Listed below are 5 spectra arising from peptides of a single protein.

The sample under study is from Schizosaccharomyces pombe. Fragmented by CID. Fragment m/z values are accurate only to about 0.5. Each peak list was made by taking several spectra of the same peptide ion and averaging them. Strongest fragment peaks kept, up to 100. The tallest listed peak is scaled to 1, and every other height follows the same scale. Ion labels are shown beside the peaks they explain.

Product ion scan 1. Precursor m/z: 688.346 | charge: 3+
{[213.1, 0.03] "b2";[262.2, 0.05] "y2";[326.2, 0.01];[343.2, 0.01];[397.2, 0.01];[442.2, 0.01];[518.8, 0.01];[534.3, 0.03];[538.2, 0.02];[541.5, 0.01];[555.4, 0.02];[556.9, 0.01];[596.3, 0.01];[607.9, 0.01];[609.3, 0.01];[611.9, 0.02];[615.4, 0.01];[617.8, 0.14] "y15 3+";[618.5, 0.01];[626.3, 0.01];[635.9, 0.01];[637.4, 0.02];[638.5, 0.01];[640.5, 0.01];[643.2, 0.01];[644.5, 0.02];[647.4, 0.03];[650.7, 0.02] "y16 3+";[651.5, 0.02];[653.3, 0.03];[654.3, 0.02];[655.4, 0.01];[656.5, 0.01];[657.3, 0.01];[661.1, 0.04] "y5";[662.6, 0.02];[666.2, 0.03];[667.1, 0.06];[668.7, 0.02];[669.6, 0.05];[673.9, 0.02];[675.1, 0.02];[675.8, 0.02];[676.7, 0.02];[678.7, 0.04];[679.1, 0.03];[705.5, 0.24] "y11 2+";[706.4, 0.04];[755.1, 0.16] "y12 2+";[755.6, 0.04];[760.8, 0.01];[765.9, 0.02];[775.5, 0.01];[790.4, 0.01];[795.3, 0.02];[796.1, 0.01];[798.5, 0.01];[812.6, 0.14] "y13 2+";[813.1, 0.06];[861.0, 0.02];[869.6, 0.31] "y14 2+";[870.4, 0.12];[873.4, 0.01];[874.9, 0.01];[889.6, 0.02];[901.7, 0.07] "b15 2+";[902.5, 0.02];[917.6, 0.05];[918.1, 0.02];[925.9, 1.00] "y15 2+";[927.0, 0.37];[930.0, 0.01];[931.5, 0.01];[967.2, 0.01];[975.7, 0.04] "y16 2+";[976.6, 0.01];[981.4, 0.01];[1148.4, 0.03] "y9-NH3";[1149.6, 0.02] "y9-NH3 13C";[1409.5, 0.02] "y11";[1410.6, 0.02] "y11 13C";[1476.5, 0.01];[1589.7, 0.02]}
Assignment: IVINDVPFEFVEHFDSR, probability 99%

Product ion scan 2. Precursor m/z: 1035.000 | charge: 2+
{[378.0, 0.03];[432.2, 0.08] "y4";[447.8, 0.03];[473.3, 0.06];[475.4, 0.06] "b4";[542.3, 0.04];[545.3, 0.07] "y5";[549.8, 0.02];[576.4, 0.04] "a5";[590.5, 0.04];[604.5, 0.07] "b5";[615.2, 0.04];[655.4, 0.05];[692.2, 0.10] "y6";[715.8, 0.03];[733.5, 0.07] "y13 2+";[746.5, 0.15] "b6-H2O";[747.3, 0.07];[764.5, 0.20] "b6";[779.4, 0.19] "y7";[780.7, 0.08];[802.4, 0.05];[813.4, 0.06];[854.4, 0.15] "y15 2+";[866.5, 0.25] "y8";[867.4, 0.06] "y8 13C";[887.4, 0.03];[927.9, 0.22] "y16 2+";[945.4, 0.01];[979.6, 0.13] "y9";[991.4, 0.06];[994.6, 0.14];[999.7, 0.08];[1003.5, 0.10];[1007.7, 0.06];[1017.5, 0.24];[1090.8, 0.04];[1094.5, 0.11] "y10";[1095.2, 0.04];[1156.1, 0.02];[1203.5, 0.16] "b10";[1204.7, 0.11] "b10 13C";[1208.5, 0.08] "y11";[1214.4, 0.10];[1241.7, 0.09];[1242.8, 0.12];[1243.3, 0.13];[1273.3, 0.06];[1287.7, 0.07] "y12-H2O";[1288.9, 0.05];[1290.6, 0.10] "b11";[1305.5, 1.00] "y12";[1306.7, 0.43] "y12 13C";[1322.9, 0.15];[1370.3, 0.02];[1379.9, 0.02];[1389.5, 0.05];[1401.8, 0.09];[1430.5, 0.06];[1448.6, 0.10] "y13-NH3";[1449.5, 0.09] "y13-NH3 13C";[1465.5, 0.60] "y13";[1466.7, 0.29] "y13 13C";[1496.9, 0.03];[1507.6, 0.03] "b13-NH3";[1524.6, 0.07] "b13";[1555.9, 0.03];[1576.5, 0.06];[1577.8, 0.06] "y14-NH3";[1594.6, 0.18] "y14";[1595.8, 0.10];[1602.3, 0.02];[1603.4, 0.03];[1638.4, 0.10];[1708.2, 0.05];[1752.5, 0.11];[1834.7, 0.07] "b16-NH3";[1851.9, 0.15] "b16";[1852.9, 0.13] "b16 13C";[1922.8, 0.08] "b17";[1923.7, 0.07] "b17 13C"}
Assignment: ITFLEC[+57.0215]PNDLSSM[+15.9949]IDVAK, probability 99%

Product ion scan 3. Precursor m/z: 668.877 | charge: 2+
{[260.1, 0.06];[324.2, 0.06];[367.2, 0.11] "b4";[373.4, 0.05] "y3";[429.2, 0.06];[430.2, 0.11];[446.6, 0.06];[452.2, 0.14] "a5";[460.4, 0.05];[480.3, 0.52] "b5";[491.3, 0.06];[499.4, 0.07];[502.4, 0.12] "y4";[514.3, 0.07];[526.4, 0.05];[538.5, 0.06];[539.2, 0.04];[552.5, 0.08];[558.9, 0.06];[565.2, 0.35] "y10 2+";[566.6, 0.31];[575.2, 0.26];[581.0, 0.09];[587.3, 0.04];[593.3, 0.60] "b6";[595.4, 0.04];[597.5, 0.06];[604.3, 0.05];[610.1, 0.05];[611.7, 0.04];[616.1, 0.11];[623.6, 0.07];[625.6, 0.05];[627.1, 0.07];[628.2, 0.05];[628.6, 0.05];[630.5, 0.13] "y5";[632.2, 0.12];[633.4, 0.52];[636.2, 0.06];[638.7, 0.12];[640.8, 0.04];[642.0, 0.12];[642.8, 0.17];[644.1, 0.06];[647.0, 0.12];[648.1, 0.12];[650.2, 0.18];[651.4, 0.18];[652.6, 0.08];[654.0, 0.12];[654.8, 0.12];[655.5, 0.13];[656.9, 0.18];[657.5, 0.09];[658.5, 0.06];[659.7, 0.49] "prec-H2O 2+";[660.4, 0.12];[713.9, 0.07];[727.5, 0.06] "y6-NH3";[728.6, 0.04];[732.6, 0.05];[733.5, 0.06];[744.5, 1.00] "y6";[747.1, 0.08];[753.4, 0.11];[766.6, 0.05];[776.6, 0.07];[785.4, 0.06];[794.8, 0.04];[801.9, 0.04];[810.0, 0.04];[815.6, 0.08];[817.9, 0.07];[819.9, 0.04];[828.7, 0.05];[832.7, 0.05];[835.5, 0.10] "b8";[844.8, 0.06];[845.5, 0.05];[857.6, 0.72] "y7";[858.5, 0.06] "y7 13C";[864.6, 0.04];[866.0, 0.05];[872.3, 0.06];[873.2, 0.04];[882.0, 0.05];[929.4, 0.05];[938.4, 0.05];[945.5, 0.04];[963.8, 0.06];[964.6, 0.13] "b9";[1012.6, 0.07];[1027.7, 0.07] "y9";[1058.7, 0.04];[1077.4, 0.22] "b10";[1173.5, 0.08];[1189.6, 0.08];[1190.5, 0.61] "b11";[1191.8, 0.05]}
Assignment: Q[-17.0265]PTGLINQELIK, probability 99%

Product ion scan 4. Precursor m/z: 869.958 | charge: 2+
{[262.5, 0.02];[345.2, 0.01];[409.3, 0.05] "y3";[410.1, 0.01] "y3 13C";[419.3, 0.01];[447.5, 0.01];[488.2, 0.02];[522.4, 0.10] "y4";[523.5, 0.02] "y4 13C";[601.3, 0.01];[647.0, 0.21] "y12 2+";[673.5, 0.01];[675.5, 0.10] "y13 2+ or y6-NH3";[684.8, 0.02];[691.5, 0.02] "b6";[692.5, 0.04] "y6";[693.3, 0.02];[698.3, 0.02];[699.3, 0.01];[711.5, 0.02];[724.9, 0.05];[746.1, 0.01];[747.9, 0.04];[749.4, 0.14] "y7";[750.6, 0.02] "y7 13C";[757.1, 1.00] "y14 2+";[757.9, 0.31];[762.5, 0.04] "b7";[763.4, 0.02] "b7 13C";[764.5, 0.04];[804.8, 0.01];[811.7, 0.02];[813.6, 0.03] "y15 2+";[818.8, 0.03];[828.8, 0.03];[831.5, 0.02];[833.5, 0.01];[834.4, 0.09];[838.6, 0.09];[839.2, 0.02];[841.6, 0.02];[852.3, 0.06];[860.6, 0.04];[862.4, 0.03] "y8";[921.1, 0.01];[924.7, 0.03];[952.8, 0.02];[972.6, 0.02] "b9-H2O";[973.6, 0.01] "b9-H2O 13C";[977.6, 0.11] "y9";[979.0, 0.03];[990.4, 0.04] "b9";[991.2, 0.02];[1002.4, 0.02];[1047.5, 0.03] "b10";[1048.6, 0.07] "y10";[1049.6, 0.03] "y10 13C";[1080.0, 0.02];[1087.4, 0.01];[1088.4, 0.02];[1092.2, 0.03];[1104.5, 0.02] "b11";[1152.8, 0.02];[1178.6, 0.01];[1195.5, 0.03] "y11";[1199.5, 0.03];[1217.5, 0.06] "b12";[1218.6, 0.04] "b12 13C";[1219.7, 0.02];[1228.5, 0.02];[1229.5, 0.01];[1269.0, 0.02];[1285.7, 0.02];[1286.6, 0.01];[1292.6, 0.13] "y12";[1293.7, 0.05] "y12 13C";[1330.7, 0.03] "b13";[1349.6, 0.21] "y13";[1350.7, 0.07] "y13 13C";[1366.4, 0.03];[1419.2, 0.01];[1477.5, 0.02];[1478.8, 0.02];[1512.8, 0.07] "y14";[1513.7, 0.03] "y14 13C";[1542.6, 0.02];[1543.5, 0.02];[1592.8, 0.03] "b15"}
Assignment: LIYGPM[+15.9949]ADIGGILFDK, probability 99%

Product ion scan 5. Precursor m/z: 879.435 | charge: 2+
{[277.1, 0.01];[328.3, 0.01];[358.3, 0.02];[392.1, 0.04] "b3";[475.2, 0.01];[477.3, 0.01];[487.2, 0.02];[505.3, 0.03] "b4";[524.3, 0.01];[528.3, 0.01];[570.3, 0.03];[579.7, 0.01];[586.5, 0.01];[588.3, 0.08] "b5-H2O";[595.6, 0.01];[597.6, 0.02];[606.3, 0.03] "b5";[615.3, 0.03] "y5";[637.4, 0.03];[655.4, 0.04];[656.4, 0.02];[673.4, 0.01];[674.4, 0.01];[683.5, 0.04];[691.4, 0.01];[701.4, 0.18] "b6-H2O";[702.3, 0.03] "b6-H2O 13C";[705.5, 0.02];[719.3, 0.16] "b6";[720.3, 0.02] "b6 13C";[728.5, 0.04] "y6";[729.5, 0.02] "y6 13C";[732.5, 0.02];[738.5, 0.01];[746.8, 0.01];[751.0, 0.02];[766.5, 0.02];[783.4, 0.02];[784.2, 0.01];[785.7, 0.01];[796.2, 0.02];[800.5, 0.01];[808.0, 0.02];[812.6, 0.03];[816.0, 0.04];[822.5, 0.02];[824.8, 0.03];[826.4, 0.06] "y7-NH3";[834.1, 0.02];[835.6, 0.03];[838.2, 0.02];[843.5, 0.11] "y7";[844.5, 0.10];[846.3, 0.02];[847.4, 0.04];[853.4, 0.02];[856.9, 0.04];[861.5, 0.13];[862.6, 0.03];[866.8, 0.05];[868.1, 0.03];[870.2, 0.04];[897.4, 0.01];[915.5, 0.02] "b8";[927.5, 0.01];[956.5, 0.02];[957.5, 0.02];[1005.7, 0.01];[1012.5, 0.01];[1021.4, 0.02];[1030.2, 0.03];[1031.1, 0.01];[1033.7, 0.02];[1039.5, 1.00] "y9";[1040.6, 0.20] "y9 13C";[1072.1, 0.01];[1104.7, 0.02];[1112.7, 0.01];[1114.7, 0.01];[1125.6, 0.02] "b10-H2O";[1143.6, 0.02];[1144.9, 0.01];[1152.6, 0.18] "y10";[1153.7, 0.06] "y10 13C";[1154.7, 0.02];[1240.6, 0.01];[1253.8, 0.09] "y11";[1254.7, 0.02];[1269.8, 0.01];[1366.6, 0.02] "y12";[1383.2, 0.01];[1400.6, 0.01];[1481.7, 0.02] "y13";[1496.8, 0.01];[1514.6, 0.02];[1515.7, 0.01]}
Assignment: M[+15.9949]EDLTLPVDIEQNPK, probability 99%

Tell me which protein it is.
Ribosome biogenesis protein bms1 (bms1, O94653).

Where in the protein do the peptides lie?
ITFLECPNDLSSMIDVAK (120-137), MEDLTLPVDIEQNPK (253-267), LIYGPMADIGGILFDK (329-344), QPTGLINQELIK (418-429), IVINDVPFEFVEHFDSR (728-744).

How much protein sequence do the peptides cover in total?
78/1121 residues (7%).